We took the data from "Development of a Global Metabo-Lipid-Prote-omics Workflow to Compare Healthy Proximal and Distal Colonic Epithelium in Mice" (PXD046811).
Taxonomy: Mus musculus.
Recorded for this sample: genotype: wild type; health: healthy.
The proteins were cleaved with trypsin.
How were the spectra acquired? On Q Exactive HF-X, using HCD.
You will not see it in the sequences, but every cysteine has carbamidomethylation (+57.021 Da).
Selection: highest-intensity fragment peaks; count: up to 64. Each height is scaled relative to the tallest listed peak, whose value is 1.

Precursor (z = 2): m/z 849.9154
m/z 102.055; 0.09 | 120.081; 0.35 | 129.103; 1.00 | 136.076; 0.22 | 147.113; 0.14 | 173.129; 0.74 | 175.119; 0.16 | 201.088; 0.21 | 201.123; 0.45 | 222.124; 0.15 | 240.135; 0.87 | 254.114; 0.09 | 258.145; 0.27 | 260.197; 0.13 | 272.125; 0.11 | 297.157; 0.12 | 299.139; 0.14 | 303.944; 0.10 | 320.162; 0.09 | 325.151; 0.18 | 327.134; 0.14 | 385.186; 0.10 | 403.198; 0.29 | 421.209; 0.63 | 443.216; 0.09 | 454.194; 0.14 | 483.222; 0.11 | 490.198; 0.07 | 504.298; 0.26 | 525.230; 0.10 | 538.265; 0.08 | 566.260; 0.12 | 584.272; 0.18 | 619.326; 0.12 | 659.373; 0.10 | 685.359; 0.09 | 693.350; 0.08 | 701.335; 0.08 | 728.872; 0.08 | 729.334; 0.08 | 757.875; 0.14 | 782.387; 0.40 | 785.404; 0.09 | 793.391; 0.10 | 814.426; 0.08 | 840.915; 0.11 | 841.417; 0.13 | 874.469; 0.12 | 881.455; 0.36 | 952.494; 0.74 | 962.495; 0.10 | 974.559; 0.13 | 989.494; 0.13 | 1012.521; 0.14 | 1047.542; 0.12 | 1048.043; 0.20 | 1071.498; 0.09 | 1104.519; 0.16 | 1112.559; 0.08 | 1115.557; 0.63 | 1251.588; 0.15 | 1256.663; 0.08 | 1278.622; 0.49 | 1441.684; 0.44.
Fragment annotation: 240.135 (b2-H2O), 952.494 (y8), 1115.557 (y9), 421.209 (b3), 1278.622 (y10), 1441.684 (y11), 782.387 (y6), 881.455 (y7), 403.198 (b3-H2O), 258.145 (b2), 504.298 (y4), 136.076 (imm(Y)), 584.272 (b4), 175.119 (y1), 299.139 (internal YY-CO), 327.134 (internal YY), 841.417 (p-H2O++ M+1), 566.260 (b4-H2O), 619.326 (y5), 840.915 (p-H2O++), 102.055 (a1), 490.198 (internal YYY)
Hits: {"EKYYYAVYDMVVR": 0.99}
PTMs: none; Precursor mass error: +2.3 ppm; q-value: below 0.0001; Residues the ladder does not order: E1-K2, M10-V12